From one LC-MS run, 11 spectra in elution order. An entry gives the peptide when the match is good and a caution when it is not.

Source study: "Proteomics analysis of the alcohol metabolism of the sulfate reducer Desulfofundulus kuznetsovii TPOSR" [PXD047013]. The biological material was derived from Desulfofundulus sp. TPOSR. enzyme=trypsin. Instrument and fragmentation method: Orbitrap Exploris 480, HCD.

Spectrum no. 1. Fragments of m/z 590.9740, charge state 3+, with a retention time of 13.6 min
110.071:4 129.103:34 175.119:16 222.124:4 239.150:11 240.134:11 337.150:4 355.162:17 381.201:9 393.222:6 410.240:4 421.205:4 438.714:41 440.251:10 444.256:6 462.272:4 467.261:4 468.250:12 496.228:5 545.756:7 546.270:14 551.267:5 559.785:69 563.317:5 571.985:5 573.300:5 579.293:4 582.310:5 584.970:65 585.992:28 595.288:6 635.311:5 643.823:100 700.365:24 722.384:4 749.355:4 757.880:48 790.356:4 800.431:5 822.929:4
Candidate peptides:
  QKDLPVVDDRTEAER (confidence 99%)
Matched peaks: 175.119 [y1]; 239.150 [b2-H2O]; 240.134 [b2-NH3]; 355.162 [b3-NH3]; 381.201 [y6(2+)]; 438.714 [y7(2+)]; 467.261 [b4-H2O]; 468.250 [b4-NH3]; 496.228 [y8(2+)]; 545.756 [y9(2+)]; 584.970 [prec-H2O(3+)]; 635.311 [y11-NH3(2+)]; 643.823 [y11(2+)]; 700.365 [y12(2+)]; 757.880 [y13(2+)]

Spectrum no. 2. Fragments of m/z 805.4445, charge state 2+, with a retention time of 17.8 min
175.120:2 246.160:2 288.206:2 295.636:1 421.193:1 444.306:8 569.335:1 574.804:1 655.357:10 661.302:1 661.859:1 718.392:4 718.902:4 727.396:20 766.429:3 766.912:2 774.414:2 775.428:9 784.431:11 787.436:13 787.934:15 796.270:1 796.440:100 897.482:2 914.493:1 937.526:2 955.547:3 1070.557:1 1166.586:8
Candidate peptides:
  GRVGAVDELPGDRLR (confidence 90%)
Matched peaks: 175.120 [y1]; 288.206 [y2]; 444.306 [y3]; 655.357 [b7]; 661.859 [b13(2+)]; 718.392 [b14(2+)]; 796.440 [prec-H2O(2+)]; 897.482 [b9]; 937.526 [y8-H2O]; 955.547 [y8]; 1070.557 [y9]; 1166.586 [b12]

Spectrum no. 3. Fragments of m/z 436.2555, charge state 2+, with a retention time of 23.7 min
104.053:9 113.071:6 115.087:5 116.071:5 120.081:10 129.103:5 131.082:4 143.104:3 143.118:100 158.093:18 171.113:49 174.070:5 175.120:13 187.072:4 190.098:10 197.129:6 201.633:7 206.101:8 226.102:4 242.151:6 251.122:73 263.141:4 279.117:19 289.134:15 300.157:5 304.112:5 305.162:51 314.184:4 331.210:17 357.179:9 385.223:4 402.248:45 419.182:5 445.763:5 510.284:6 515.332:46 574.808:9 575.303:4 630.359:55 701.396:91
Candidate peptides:
  GLADIAGVR (confidence 99%)
Matched peaks: 143.118 [a2]; 158.093 [y1-NH3]; 171.113 [b2]; 175.120 [y1]; 187.072 [internal AD]; 242.151 [b3]; 300.157 [internal LAD]; 314.184 [y3-NH3]; 331.210 [y3]; 357.179 [b4]; 385.223 [y4-NH3]; 402.248 [y4]; 515.332 [y5]; 630.359 [y6]; 701.396 [y7]

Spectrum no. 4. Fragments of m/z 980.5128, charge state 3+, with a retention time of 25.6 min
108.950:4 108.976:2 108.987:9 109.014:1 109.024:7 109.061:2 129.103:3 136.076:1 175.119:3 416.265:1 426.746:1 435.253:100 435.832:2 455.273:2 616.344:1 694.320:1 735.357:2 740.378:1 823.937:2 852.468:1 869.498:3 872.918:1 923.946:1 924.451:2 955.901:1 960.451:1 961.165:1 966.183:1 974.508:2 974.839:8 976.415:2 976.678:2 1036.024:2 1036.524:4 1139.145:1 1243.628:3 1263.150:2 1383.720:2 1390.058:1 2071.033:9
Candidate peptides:
  GQLRPVGFTAHEGEYTIVDPRAEAVAR (confidence 90%)
Matched peaks: 136.076 [Y immonium]; 175.119 [y1]; 416.265 [y4]; 426.746 [y8-NH3(2+)]; 435.253 [y8(2+)]; 455.273 [b4]; 616.344 [y6]; 740.378 [b14(2+)]; 823.937 [y15(2+)]; 852.468 [y8-NH3]; 869.498 [y8]; 974.508 [prec-H2O(3+)]; 974.839 [prec-NH3(3+)]; 1036.024 [b19(2+)]; 1036.524 [b19(2+) 13C]; 2071.033 [b19]

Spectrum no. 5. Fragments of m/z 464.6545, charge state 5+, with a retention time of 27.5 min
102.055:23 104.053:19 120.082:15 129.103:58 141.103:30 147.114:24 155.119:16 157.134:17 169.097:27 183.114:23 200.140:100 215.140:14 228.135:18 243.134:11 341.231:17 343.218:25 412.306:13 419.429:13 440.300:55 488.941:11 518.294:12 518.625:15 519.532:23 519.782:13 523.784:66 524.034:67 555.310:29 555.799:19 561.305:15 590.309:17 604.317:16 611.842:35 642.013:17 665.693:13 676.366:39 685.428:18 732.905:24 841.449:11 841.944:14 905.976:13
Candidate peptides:
  NLPALEEGERYFKSPEIAKK (confidence 90%)
Matched peaks: 102.055 [E immonium]; 120.082 [F immonium]; 129.103 [y1-H2O]; 147.114 [y1]; 200.140 [a2]; 228.135 [b2]; 343.218 [y6(2+)]; 518.294 [y13(3+)]; 518.625 [y13(3+) 13C]; 561.305 [y14(3+)]; 604.317 [y15(3+)]; 642.013 [y16(3+)]; 665.693 [y17(3+)]; 685.428 [y6]; 841.449 [y14(2+)]; 841.944 [y14(2+) 13C]; 905.976 [y15(2+)]

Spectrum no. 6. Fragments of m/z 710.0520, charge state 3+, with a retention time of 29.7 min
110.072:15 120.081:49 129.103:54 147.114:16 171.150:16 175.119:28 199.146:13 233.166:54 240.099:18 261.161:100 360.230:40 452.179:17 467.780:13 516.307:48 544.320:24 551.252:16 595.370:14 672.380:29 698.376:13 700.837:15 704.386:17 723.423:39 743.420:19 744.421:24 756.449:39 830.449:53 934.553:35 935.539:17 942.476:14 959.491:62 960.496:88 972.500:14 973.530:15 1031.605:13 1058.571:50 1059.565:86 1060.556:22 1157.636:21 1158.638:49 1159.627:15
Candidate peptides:
  FQIHIHSFSPPEIVHIAR (confidence 60%)
Matched peaks: 110.072 [H immonium]; 120.081 [F immonium]; 175.119 [y1]; 467.780 [y8(2+)]; 516.307 [y9(2+)]; 595.370 [y5]; 704.386 [prec-NH3(3+)]; 934.553 [y8]; 1031.605 [y9]

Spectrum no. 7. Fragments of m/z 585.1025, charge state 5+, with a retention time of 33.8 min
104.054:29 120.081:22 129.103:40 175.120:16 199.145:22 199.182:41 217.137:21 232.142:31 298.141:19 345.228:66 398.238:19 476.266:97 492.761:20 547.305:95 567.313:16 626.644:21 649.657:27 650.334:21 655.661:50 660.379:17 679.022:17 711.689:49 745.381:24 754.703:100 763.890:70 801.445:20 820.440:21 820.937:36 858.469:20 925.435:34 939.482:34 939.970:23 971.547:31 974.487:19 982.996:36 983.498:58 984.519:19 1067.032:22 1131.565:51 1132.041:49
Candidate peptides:
  IFDRGIYAVTDGRHFESPAEIAMLGR (confidence 90%)
Matched peaks: 104.054 [M immonium]; 120.081 [F immonium]; 175.120 [y1]; 232.142 [y2]; 298.141 [internal PAE]; 345.228 [y3]; 476.266 [y4]; 547.305 [y5]; 626.644 [b16(3+)]; 655.661 [b17(3+)]; 660.379 [y6]; 711.689 [b19(3+)]; 754.703 [b20(3+)]; 939.482 [b16(2+)]; 974.487 [b17-NH3(2+)]; 982.996 [b17(2+)]; 983.498 [b17(2+) 13C]; 1067.032 [b19(2+)]; 1131.565 [b20(2+)]

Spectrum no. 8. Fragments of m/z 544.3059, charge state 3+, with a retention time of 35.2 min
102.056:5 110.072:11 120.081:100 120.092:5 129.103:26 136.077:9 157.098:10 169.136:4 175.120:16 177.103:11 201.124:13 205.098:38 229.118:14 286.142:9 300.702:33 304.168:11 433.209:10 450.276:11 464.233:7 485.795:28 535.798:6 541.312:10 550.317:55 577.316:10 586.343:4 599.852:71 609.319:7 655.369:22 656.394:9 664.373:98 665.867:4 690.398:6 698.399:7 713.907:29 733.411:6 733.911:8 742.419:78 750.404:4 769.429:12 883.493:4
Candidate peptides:
  FGVEVEALADGLRVR (confidence 99%)
Matched peaks: 102.056 [E immonium]; 120.081 [F immonium]; 129.103 [internal GV-CO]; 157.098 [internal GV]; 175.120 [y1]; 177.103 [a2]; 201.124 [internal VE-CO]; 205.098 [b2]; 229.118 [internal VE]; 286.142 [internal GVE]; 300.702 [y5(2+)]; 304.168 [b3]; 433.209 [b4]; 450.276 [y8(2+)]; 485.795 [y9(2+)]; 541.312 [y10-H2O(2+)]; 550.317 [y10(2+)]; 599.852 [y11(2+)]; 655.369 [y12-H2O(2+)]; 664.373 [y12(2+)]; 698.399 [y6-NH3]; 713.907 [y13(2+)]; 733.411 [y14-H2O(2+)]; 733.911 [y14-NH3(2+)]; 742.419 [y14(2+)]; 769.429 [y7-NH3]

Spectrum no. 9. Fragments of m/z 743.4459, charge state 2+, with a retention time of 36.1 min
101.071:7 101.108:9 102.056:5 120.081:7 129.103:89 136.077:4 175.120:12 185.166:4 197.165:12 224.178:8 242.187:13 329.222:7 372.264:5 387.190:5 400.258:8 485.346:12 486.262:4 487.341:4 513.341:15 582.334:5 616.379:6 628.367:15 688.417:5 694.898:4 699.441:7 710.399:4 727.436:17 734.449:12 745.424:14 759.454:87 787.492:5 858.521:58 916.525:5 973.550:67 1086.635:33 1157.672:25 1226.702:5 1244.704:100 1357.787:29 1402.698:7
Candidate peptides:
  KLSAIDVPFLLNR (confidence 99%)
Matched peaks: 101.108 [a1]; 120.081 [F immonium]; 175.120 [y1]; 224.178 [b2-H2O]; 242.187 [b2]; 329.222 [b3]; 372.264 [a4]; 387.190 [internal SAID]; 400.258 [b4]; 485.346 [a5]; 513.341 [b5]; 628.367 [b6]; 699.441 [a7]; 727.436 [b7]; 759.454 [y6]; 858.521 [y7]; 973.550 [y8]; 1086.635 [y9]; 1157.672 [y10]; 1226.702 [y11-H2O]; 1244.704 [y11]; 1357.787 [y12]

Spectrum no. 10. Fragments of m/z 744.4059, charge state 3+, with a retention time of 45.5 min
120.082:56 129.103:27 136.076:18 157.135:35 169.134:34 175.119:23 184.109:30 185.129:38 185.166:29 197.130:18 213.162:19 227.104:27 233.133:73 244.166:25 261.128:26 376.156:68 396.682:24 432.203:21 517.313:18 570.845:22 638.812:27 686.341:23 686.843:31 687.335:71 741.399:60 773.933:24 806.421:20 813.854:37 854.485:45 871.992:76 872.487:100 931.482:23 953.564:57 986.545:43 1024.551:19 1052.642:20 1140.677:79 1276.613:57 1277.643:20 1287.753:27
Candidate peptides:
  M[Oxidation]IDLPVMQFPVEKLINTAR (confidence 90%)
Matched peaks: 120.082 [F immonium]; 175.119 [y1]; 197.130 [b2-CH4SO]; 233.133 [a2]; 261.128 [b2]; 376.156 [b3]; 570.845 [y10(2+)]; 773.933 [y13(2+)]; 871.992 [y15(2+)]; 872.487 [y15(2+) 13C]; 1140.677 [y10]; 1287.753 [y11]

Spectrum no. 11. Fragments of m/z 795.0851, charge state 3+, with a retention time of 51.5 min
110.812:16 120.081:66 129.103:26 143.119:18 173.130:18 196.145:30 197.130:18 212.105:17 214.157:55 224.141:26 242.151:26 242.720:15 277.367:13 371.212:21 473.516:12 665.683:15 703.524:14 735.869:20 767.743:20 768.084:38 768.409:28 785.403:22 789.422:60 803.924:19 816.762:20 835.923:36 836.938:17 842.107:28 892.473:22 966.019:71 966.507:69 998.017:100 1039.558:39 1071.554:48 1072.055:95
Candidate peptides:
  QIFPNLTVM[Oxidation]ENLLMGAYTRR (confidence 50%)
  QIFPNLTVMENLLM[Oxidation]GAYTRR (confidence 40%)
The doubt is over which residue is modified.
Matched peaks (top candidate): 120.081 [F immonium]; 214.157 [a2]; 224.141 [b2-H2O]; 242.151 [b2]; 371.212 [b3-H2O]; 665.683 [y17(3+)]; 735.869 [y12(2+)]; 785.403 [y13(2+)]; 803.924 [y14-CH4SO(2+)]; 835.923 [y14(2+)]; 892.473 [y15(2+)]; 966.019 [y17-CH4SO(2+)]; 998.017 [y17(2+)]; 1039.558 [y18-CH4SO(2+)]; 1071.554 [y18(2+)]; 1072.055 [y18(2+) 13C]